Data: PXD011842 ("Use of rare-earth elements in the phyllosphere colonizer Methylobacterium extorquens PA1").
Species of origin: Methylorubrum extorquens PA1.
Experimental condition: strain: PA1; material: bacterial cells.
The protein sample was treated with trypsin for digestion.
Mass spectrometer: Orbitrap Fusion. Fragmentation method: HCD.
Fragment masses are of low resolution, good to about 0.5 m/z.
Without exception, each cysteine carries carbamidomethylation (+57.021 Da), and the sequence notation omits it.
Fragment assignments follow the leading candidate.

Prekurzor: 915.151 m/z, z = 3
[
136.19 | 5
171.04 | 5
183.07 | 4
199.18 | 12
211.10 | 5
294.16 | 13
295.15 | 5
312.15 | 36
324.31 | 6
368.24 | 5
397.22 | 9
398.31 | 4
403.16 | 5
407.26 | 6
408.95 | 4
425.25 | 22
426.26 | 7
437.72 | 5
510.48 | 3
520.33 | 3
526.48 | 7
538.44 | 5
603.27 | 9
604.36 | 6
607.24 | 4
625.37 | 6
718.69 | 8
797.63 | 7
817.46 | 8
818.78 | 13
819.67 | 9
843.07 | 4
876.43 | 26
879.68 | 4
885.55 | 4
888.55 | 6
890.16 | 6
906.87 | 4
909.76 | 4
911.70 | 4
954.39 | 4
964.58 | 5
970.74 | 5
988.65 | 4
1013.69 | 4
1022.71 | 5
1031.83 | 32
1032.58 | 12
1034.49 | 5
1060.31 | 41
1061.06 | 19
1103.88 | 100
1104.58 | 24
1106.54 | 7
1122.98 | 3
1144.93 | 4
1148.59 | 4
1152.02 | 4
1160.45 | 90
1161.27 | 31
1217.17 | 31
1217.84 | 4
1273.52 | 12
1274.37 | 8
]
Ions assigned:
ion	m/z
y3+ +MPR	403.16
y5+ +TV	603.27
y7+ +VD	817.46
y8+ +A	888.55
y14++	818.78
y15++ +D	876.43
y18++ +PVD	1031.83
y19++ +G	1060.31
y20++ +S	1103.88
y21++ +I	1160.45
y23++ +LI	1273.52
b2+ +TP	199.18
b3+ +L	312.15
b4+ +I	425.25
b5+ +I	538.44
b6+ +S	625.37
b15++	797.63
b19++	1013.69
b3-H2O+	294.16
b4-H2O+	407.26
b5-H2O+	520.33
a2+	171.04
a4+	397.22
immonium Y	136.19
b4+ 13C	426.26
Sequence: TPLIISGPVDDRSELYVAVDTVMPR (99%)
Mods: none; Chemical formula: C121H199N31O39S; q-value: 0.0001; From protein: Protein translocase subunit SecA (secA, B7KUB4); Location: 221-245; Organism: Methylorubrum extorquens; Measured neutral mass: 2742.431 Da